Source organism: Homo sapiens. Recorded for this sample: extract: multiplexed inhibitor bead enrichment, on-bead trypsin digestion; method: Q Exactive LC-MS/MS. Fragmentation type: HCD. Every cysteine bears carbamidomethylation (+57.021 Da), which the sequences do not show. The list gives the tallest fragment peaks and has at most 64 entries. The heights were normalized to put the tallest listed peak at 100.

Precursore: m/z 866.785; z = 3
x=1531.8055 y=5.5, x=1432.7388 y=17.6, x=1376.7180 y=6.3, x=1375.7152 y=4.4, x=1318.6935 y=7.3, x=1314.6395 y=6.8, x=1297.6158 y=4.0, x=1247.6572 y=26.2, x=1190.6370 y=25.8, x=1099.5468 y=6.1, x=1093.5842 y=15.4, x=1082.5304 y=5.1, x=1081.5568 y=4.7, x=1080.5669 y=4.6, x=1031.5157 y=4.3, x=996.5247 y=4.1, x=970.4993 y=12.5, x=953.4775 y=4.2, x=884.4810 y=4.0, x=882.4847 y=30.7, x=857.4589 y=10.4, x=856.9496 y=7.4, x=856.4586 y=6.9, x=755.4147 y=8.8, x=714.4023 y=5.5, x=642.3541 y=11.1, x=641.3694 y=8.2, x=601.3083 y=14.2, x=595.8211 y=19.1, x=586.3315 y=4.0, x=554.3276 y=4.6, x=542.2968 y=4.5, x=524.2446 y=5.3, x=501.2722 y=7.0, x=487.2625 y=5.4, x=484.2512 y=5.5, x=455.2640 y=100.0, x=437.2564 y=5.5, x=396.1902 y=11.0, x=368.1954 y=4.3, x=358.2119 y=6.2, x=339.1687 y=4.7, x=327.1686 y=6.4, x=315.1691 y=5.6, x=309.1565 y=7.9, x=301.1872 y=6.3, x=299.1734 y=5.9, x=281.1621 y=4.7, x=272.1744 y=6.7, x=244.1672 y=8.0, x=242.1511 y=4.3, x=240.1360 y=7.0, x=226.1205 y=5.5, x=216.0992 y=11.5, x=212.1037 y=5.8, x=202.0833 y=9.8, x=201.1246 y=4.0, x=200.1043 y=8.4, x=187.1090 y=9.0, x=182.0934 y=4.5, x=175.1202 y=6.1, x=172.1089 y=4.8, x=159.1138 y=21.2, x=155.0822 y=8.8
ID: (+42.01)-QNLDKARQAVGGAGPPNPAINGSAPR, 0.85
Mods: acetylation on the N-terminus
Theoretical neutral mass: 2597.3422 Da
Bond coverage: 14 of 25
From protein: SHC-transforming protein 1 (SHC1, P29353)
Organism: Homo sapiens
Order not shown by the fragments: Q1-Q8, P16-N17, P18-I20, G22-S23
Fragment assignments: 882.4847: y9+, 1247.6572: y13+, 1190.6370: y12+, 595.8211: y12++, 1432.7388: y16+, 1093.5842: y11+, 601.3083: y6+, 216.0992: internal-GSA, 857.4589: y19-H2O++ 13C, 309.1565: internal-PPN, 856.9496: y19-H2O++, 1318.6935: y14+, 272.1744: y2+, 1376.7180: y15+ 13C, 175.1202: y1+, 299.1734: internal-QAV, 315.1691: internal-DKA, 1531.8055: y17+, 226.1205: internal-AGP, 487.2625: y5+, 172.1089: y3++, 1375.7152: y15+, 996.5247: b8+
Probable second peptide in the scan: SVSNLQKPTQSISQENTNSVPGGPK, 3+, precursor 866.44. Ions: 187.1090: b2+, 244.1672: y2+, 301.1872: y3+, 358.2119: y4+, 455.2640: y5+, 501.2722: b5+, 641.3694: y7+, 755.4147: y8+, 856.4586: y9+, 970.4993: y10+, 1099.5468: y11+, 1314.6395: y13+